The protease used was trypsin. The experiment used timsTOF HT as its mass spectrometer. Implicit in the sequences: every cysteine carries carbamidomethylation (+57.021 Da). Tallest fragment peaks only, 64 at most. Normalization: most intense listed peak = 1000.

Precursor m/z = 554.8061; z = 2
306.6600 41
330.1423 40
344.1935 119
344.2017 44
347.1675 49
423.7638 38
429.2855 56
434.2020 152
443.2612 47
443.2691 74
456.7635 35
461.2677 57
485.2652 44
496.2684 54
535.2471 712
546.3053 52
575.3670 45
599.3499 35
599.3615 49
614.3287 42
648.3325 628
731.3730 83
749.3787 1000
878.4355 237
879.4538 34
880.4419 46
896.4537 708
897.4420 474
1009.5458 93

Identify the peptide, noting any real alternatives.
VLFTITSDGR, 0.99

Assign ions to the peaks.
330.14 -> y3-NH3 | 347.17 -> y3 | 434.20 -> y4 | 443.27 -> b4-H2O | 461.27 -> b4 | 496.27 -> y9-H2O++ | 535.25 -> y5 | 648.33 -> y6 | 731.37 -> y7-H2O | 749.38 -> y7 | 878.44 -> y8-H2O | 896.45 -> y8 | 1009.55 -> y9

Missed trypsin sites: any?
None were missed.

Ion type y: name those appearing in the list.
y3, y4, y5, y6, y7, y8 and y9.